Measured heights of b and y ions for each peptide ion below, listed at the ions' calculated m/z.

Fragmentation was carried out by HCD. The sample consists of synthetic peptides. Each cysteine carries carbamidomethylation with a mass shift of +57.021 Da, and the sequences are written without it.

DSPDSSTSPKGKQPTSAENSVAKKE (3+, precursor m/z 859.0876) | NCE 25
203.066	14	b2
276.155	62	y2
300.119	14	b3
404.250	13	y3
475.287	10	y4
630.825	100	y12^2
658.310	62	b13^2
694.854	12	y13^2
777.290	13	b8
787.413	16	y15^2
800.876	20	b16^2
899.987	59	y17^2
904.473	12	y8
943.503	36	y18^2
994.026	40	y19^2
1037.542	52	y20^2
1081.058	42	y21^2
1086.506	34	b22^2
1138.572	19	y22^2
1150.554	67	b23^2
1187.098	37	y23^2
1260.643	31	y12
1315.612	18	b13

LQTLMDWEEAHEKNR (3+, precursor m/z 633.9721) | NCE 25
175.119	4	y1
242.150	24	b2
289.162	1	y2
342.183	1	y5^2
343.198	5	b3
377.701	1	y6^2
417.257	1	y3
442.223	1	y7^2
456.282	1	b4
506.744	1	y8^2
546.299	2	y4
599.784	9	y9^2
657.297	9	y10^2
683.358	2	y5
722.817	27	y11^2
754.395	2	y6
779.359	19	y12^2
829.883	100	y13^2
883.438	2	y7
893.912	6	y14^2
1012.481	1	y8

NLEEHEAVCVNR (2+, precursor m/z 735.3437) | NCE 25
175.119	16	y1
228.134	66	b2
289.162	24	y2
357.177	28	b3
388.230	15	y3
486.219	20	b4
492.738	57	y8^2
548.261	87	y4
557.259	37	y9^2
621.780	97	y10^2
623.278	44	b5
647.329	38	y5
678.322	38	y11^2
718.366	83	y6
752.321	61	b6
823.358	39	b7
847.409	100	y7
922.427	41	b8
984.468	84	y8
1082.457	11	b9
1113.511	63	y9
1181.526	9	b10
1242.553	51	y10
1295.568	14	b11

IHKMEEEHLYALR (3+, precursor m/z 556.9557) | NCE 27
175.119	5	y1
251.150	38	b2
288.203	1	y2
359.240	3	y3
379.245	3	b3
386.727	8	y6^2
451.248	5	y7^2
515.769	1	y8^2
517.740	12	b8^2
522.303	21	y4
574.282	9	b9^2
580.291	4	y9^2
635.388	13	y5
639.328	1	b5
645.811	28	y10^2
655.814	1	b10^2
691.332	1	b11^2
709.858	100	y11^2
768.371	3	b6
772.446	4	y6
778.388	7	y12^2
897.413	4	b7
901.489	1	y7
1159.574	2	y9